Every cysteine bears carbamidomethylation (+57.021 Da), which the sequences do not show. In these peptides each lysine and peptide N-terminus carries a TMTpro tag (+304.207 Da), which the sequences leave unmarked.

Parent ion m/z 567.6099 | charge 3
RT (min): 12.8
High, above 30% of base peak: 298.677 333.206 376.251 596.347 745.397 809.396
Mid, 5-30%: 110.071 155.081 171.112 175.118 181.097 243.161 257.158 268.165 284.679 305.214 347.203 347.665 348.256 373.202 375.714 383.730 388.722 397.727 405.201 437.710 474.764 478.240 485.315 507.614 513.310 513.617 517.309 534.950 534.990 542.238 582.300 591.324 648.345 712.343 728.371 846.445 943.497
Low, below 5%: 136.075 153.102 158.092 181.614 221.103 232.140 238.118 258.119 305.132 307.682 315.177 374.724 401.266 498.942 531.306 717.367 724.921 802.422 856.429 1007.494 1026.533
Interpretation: AHT[Phospho]PTPGIYM[Oxidation]GR (prob. 99%)
Mods: phosphorylation on T3 and oxidation on M10 | Chemical formula: C65[13C]7H115N18[15N]2O23PS | Theoretical neutral mass: 1699.8078 Da | Bonds covered: 8 of 11 | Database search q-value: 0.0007 | Stretches of unproven order: P4-T5, G7-I8, Y9-M10
Peak annotations: 745.397: y7-64; 298.677: b3-98(2+); 376.251: b1; 596.347: b3-98; 809.396: y7; 513.310: b2; 648.345: y6-64; 347.203: b4-98(2+); 943.497: y9-64; 257.158: b2(2+); 347.665: b3(2+); 405.201: y7(2+); 110.071: immonium H; 712.343: y6; 478.240: y4-64; 485.315: a2; 437.710: b5-18(2+); 397.727: b5-98(2+); 171.112: int. GI; 348.256: a1; 542.238: y4; 155.081: int. PG; 373.202: y7-64(2+); 846.445: y8-64; 268.165: int. PGI; 474.764: b7-98(2+); 591.324: y5-64; 175.118: y1; 534.950: parent-98(3+); 305.214: tag ion; 531.306: b8-98(2+); 1007.494: y9; 232.140: y2; 315.177: y3-64; 136.075: immonium Y; 158.092: y1-17

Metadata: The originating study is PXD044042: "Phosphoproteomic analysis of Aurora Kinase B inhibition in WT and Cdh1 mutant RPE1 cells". Derived from Homo sapiens. The sample: strain: RPE1; material: cells; tmt mix: wild type and Cdh1 mutant, barasertib and untreated. enzyme=trypsin. The fragmentation method was HCD, and the measurements were made on Orbitrap Eclipse.